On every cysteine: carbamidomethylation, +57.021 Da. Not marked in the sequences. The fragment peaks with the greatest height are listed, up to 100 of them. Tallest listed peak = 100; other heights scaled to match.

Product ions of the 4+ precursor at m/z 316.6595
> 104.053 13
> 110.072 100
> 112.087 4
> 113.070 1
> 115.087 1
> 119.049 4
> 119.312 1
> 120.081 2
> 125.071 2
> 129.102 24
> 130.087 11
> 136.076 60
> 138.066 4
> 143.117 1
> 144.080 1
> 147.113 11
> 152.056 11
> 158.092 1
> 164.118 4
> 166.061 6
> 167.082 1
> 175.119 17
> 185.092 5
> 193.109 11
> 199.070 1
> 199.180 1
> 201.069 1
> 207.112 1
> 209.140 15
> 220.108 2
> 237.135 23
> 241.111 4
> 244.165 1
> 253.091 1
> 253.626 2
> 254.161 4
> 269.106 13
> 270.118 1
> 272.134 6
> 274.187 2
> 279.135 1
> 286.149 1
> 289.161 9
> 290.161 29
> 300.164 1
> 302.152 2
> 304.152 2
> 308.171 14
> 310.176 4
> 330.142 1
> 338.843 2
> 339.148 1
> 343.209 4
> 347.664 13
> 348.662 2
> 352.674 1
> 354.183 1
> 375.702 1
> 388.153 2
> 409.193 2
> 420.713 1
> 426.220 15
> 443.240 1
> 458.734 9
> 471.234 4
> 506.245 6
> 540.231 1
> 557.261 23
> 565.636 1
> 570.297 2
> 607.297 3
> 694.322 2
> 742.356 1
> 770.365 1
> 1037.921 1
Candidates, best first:
#1 HVAYVHMHNR, high, 99%
Mods: none; Calculated monoisotopic mass: 1262.6091 Da; Bonds covered: 8 of 9; Protein: DNA replication licensing factor MCM7 (MCM7, Q7SD07); Neutral mass: 1262.609 Da; Residues whose order the peaks leave open: H1-V2
Marked peaks: 104.053 = imm(M) | 110.072 = imm(H) | 112.087 = imm(R-NH3) | 136.076 = imm(Y) | 158.092 = y1-NH3 | 175.119 = y1 | 209.140 = a2 | 237.135 = b2 | 241.111 = HM-CO internal | 269.106 = HM internal | 272.134 = y2-NH3 | 279.135 = y4 2+ | 289.161 = y2 | 290.161 = b3-H2O | 308.171 = b3 | 339.148 = y5-NH3 2+ | 347.664 = y5 2+ | 354.183 = b6 2+ | 409.193 = y3-NH3 | 426.220 = y3 | 443.240 = a4 | 471.234 = b4 | 540.231 = y4-NH3 | 557.261 = y4 | 570.297 = b5 | 694.322 = y5

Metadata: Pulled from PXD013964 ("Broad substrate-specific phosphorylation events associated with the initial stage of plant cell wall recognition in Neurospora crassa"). Organism of origin: Neurospora crassa. Proteins were digested with trypsin. Instrument: Q Exactive.